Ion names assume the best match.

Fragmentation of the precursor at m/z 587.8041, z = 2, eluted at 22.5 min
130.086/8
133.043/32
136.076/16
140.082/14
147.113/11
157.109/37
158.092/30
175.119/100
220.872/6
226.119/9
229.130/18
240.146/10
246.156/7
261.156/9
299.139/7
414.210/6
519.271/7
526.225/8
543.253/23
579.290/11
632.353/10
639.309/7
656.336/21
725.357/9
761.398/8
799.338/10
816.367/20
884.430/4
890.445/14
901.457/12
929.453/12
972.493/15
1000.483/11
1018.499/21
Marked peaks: 133.043 immonium C(cam) | 157.109 y1-H2O | 158.092 y1-NH3 | 175.119 y1 | 229.130 y2-NH3 | 246.156 y2 | 414.210 b3 | 519.271 y4 | 526.225 b4-NH3 | 543.253 b4 | 579.290 p-NH3++ | 632.353 y5 | 639.309 b5-NH3 | 656.336 b5 | 761.398 y6 | 799.338 b6-NH3 | 816.367 b6 | 890.445 y7 | 901.457 a7 | 929.453 b7 | 972.493 a8 | 1000.483 b8 | 1018.499 y8
Assignment: RQEELC(+57.02)LAR [0.99]
Modifications: carbamidomethylation on C6
Calculated mass: 1173.5924 Da
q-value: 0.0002

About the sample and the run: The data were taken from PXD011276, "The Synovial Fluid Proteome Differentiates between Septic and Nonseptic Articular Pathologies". Sample: Equus caballus. The sample: material: synovial fluid; health: healthy; collection: post mortem, abattoir; extract: ProteoMiner low-abundance protein enrichment, on-bead tryptic digest. The protease here was trypsin. Instrument | Q Exactive.